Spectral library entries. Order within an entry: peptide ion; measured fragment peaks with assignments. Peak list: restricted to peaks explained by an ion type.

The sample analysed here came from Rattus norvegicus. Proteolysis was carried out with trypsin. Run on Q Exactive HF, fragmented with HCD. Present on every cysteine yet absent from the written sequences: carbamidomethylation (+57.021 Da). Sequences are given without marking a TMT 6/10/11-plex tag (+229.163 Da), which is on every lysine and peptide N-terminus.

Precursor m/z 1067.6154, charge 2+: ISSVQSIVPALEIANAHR
175.119 398 = y1;
230.170 355 = intact tag;
312.179 69 = y2;
315.260 232 = a1;
343.254 502 = b1;
383.215 57 = y3;
430.287 195 = b2;
480.232 36 = y4-NH3;
489.320 42 = a3;
497.261 52 = y4;
499.309 44 = b3-H2O;
517.319 301 = b3;
568.295 79 = y5;
588.392 136 = a4;
598.375 72 = b4-H2O;
616.387 414 = b4;
681.382 175 = y6;
716.453 44 = a5;
744.446 412 = b5;
810.416 65 = y7;
813.466 51 = b6-H2O;
831.479 343 = b6;
916.568 75 = a7;
923.499 43 = y8;
926.554 150 = b7-H2O;
944.562 473 = b7;
994.545 42 = y9;
1043.632 819 = b8;
1058.610 221 = p-H2O^2+;
1059.106 617 = p-NH3^2+;
1074.567 66 = y10-NH3;
1091.597 999 = y10;
1190.664 382 = y11;
1303.750 127 = y12;
1324.799 39 = b11;
1390.782 258 = y13;
1453.840 49 = b12;
1501.816 63 = y14-NH3;
1518.844 235 = y14;
1617.903 90 = y15;
1704.952 77 = y16;
1791.976 204 = y17;
1960.125 55 = b17
Assignment confidence: secure